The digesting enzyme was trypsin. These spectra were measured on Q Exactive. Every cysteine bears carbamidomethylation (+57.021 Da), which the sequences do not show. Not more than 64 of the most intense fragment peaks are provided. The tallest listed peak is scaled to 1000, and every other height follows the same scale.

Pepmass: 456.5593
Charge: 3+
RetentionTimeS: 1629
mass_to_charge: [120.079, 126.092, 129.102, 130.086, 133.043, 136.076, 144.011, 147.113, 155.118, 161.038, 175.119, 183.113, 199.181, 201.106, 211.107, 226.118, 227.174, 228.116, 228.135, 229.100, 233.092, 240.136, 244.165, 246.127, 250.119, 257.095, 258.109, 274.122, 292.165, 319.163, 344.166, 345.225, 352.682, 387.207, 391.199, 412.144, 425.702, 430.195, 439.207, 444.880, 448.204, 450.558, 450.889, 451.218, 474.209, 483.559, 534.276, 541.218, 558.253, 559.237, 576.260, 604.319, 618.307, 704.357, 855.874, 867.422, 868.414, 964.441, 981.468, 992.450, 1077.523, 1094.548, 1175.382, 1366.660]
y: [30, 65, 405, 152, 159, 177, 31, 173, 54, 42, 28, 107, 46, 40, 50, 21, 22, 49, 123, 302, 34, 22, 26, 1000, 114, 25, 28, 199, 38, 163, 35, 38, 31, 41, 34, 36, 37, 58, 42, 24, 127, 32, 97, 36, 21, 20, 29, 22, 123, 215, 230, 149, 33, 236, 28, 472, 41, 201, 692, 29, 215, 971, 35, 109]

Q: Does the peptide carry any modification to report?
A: Negative.

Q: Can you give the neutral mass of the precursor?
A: Subtract 1.00728 from the m/z and multiply the result by 3: 1366.656 Da.

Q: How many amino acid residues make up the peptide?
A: A total of 11 residues.

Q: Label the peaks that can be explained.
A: 129.102 is y1-H2O+, 130.086 is y1-NH3+, 133.043 is a1+, 136.076 is Y immonium, 147.113 is y1+, 199.181 is int LL-CO, 227.174 is int LL, 228.135 is int LN, 246.127 is a2+, 258.109 is int QE, 274.122 is b2+, 292.165 is int YK, 319.163 is y3+, 344.166 is y6-NH3++, 352.682 is y6++, 387.207 is b3+, 391.199 is int LNY, 425.702 is y7-NH3++, 430.195 is y4-H2O+, 448.204 is y4+, 450.558 is prec-H2O+++, 558.253 is y5-H2O+, 559.237 is y5-NH3+, 576.260 is y5+, 604.319 is y10++, 704.357 is y6+, 867.422 is y7+, 964.441 is y8-NH3+, 981.468 is y8+, 1077.523 is y9-NH3+, 1094.548 is y9+

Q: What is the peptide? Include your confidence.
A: {"CLLNYKQEGDK": "confident"}